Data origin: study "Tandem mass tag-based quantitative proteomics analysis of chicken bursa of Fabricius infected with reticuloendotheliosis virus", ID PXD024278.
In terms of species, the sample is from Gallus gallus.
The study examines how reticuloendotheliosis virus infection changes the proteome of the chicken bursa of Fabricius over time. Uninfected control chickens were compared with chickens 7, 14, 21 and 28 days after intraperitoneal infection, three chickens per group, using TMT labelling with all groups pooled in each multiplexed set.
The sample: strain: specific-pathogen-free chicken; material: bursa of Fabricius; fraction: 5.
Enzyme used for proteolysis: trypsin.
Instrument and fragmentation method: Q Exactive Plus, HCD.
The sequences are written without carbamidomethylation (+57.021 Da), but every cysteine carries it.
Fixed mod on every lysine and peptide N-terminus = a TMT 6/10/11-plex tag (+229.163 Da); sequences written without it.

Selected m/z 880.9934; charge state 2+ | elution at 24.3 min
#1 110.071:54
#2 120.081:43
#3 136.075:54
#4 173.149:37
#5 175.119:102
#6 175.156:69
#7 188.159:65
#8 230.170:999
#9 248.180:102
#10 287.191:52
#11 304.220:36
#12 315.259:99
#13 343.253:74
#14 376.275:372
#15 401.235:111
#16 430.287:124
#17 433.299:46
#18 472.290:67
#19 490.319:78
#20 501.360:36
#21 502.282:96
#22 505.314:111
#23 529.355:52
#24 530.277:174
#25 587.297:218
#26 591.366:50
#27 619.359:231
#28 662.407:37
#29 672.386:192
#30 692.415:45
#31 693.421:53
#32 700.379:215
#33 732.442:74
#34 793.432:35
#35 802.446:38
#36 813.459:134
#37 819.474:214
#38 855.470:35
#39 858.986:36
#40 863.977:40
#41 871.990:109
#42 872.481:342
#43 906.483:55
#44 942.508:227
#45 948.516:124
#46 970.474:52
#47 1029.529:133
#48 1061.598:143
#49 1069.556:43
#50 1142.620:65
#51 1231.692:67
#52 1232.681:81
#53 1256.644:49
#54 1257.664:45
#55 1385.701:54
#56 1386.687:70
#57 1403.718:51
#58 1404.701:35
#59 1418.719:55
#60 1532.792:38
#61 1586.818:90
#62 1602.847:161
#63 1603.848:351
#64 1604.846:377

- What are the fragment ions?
  376.275 [y1], 505.314 [y2], 619.359 [y3], 732.442 [y4], 819.474 [y5], 948.516 [y6], 1061.598 [y7], 1231.692 [y9], 287.191 [b1], 401.235 [b2], 530.277 [b3], 587.297 [b4], 700.379 [b5], 813.459 [b6], 942.508 [b7], 1029.529 [b8], 1142.620 [b9], 1256.644 [b10], 1385.701 [b11], 802.446 [y5-NH3], 502.282 [a3], 672.386 [a5], 871.990 [parent-H2O²⁺], 872.481 [parent-NH3²⁺], 230.170 [intact tag]

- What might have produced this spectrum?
  - GNEGILESINEK (very strong)

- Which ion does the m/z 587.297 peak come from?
  The identity of the m/z 587.297 peak is b4: the first 4 residues (GNEG), charge 1+.

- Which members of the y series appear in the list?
  y1, y2, y3, y4, y5, y6, y7 and y9.